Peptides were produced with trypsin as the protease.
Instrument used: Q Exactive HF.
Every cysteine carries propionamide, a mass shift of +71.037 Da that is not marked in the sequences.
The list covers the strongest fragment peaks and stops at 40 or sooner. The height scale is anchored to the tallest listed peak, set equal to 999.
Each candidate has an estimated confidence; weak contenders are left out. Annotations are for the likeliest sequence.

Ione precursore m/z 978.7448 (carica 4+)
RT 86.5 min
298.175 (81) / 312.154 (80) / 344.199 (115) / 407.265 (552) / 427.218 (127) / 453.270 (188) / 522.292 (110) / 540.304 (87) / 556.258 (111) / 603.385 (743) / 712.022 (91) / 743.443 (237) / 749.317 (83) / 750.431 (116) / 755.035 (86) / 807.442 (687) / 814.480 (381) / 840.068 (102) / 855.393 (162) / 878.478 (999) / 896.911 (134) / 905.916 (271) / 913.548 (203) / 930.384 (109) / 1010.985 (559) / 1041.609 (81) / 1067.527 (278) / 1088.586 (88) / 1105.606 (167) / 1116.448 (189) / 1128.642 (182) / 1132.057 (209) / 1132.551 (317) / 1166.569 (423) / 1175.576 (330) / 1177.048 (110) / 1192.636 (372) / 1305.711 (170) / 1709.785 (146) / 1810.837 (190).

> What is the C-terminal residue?
Lysine [K].

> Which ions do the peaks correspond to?
* 407.265 = y3 +FLK
* 603.385 = y5 +PV
* 807.442 = y7 +GM(ox)
* 878.478 = y8 +A
* 1105.606 = y10 +QV
* 1192.636 = y11 +S
* 1305.711 = y12 +L
* 298.175 = b3 +SPL
* 427.218 = b4 +E
* 556.258 = b5 +E
* 930.384 = b8 +CAE
* 1116.448 = b10 +GE
* 749.317 = b13^2 +PFH
* 1709.785 = b15 +IV
* 855.393 = b15^2
* 1810.837 = b16 +T
* 905.916 = b16^2
* 1010.985 = b18^2 +PL
* 1067.527 = b19^2 +L
* 1132.057 = b20^2 +E
* 743.443 = y7-CH4SO
* 814.480 = y8-CH4SO
* 913.548 = y9-CH4SO
* 1041.609 = y10-CH4SO
* 1088.586 = y10-NH3
* 1128.642 = y11-CH4SO
* 896.911 = b16-H2O^2
* 1166.569 = b21-H2O^2
* 344.199 = internal PVF
* 453.270 = internal PLLE
* 540.304 = internal PLLES
* 1132.551 = b20^2 13C

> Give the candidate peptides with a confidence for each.
SPLEECAEGEPFHIVTPLLESWALSQVAGM(ox)PVFLK
Estimated confidence: confident

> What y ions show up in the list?
y3, y5, y7, y8, y10, y11 and y12.